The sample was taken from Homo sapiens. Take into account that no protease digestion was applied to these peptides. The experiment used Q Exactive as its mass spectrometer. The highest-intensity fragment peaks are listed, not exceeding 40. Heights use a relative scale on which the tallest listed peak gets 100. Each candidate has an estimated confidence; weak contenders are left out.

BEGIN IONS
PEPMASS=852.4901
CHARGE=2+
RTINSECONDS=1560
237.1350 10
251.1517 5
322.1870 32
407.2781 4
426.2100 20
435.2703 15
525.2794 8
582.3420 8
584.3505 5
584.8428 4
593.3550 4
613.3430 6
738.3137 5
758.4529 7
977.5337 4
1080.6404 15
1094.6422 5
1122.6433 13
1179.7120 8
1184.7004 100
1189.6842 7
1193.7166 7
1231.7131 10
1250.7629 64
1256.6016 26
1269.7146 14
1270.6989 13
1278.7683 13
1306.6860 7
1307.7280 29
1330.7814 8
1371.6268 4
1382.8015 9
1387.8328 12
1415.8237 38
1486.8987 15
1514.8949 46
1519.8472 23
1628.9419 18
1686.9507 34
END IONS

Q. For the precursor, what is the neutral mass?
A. 1702.966 Da = 2 × (m/z − 1.00728).

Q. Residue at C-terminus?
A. G, glycine.

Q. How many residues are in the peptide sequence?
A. Peptide length = 15 residues.

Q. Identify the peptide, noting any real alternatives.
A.
1. IAHLFKQNKVVHVNG - 0.99

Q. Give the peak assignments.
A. b13 at 1514.8949, b12 at 1415.8237, b3 at 322.1870, y13 at 1519.8472, y4 at 426.2100, b14 at 1628.9419, a13 at 1486.8987, b9 at 1080.6404, b4 at 435.2703, y11 at 1269.7146, b11 at 1278.7683, y10 at 1122.6433, a12 at 1387.8328, int VH at 237.1350, y12 at 1382.8015, y5 at 525.2794, b10 at 1179.7120, b5 at 582.3420, int HL at 251.1517, a4 at 407.2781, y9-NH3 at 977.5337

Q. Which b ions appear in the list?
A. b3, b4, b5, b9, b10, b11, b12, b13 and b14.

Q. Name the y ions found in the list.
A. y4, y5, y10, y11, y12 and y13.

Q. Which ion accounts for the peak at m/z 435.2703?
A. The ion b4 accounts for m/z 435.2703: the first 4 residues (IAHL), charge 1+.

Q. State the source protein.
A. Dihydrolipoyl dehydrogenase, mitochondrial (DLD, P09622), residues 138 to 152.